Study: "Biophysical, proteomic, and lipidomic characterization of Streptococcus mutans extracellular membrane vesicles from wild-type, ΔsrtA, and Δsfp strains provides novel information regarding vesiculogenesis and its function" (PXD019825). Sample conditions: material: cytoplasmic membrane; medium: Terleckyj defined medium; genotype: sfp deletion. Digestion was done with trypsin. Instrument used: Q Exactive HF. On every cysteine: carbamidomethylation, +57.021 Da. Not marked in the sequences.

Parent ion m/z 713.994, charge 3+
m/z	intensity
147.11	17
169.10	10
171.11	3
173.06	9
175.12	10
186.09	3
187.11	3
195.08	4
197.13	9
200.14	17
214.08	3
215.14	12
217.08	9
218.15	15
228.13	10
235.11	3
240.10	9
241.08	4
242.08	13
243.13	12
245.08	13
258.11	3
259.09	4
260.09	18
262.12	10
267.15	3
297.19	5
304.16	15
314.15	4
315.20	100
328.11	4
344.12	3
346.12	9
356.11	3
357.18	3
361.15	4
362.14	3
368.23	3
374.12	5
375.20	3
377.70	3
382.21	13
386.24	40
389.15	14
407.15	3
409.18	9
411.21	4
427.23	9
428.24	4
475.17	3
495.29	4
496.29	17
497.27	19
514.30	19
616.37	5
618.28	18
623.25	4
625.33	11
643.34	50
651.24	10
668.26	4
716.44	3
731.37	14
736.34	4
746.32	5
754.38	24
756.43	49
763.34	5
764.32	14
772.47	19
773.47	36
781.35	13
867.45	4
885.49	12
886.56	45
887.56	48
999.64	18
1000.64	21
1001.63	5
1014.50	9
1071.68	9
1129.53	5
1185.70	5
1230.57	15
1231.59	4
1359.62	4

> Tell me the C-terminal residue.
Lysine (K).

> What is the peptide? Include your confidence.
DGSFFNIETDEELEQAPAK (prob. 99%)

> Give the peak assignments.
147.11 y1; 218.15 y2; 315.20 y3; 386.24 y4; 514.30 y5; 643.34 y6; 756.43 y7; 1014.50 y9; 1129.53 y10; 1230.57 y11; 1359.62 y12; 173.06 b2; 260.09 b3; 407.15 b4; 668.26 b6; 781.35 b7; 200.14 y2-H2O; 297.19 y3-H2O; 368.23 y4-H2O; 497.27 y5-NH3; 625.33 y6-H2O; 867.45 y8-H2O; 242.08 b3-H2O; 389.15 b4-H2O; 651.24 b6-NH3; 763.34 b7-H2O; 764.32 b7-NH3; 169.10 int(AP); 215.14 int(IE-CO); 217.08 int(TD); 228.13 int(NI); 235.11 int(SF); 240.10 int(EQ-H2O); 241.08 int(EE-H2O); 243.13 int(IE); 245.08 int(DE); 258.11 int(EQ); 259.09 int(EE); 262.12 int(FN); 346.12 int(ETD); 356.11 int(DEE-H2O); 374.12 int(DEE); 375.20 int(FNI); 409.18 int(FFN); 475.17 int(ETDE)

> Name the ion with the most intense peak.
The m/z 315.20 peak is y3, meaning the last 3 residues (PAK), charge 1+.

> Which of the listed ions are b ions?
b2, b3, b4, b6 and b7.

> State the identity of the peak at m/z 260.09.
m/z 260.09: b3, the first 3 residues (DGS), charge 1+.

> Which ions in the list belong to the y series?
y1, y2, y3, y4, y5, y6, y7, y9, y10, y11 and y12.